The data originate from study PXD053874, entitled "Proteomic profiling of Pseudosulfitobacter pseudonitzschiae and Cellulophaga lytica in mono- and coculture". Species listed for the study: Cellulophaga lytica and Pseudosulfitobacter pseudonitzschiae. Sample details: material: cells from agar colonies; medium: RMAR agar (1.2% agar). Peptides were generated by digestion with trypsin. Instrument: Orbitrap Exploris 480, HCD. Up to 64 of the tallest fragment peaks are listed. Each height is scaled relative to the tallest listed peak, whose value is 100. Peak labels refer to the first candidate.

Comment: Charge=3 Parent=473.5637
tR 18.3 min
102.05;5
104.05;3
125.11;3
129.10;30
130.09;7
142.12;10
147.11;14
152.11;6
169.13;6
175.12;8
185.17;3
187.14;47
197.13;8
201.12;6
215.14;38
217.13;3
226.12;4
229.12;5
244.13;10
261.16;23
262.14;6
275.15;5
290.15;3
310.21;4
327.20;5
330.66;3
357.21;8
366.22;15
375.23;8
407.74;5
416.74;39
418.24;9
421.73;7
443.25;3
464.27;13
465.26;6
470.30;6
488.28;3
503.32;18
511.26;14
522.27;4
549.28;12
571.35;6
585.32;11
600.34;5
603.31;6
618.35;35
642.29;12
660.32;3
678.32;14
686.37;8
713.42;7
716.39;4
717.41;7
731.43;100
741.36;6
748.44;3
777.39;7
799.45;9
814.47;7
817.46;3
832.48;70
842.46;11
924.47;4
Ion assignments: 175.12 y1; 290.15 y2; 418.24 y3; 549.28 y4; 275.15 y4^2; 678.32 y5; 777.39 y6; 924.47 y7; 511.26 y8^2; 642.29 b6; 741.36 b7; 660.32 y5-H2O; 330.66 y5-H2O^2; 102.05 E immonium; 104.05 M immonium
Hits: {"DN[-17.0265]GKPFVEMKDR": 0.40}
Observed mass: 1417.669 Da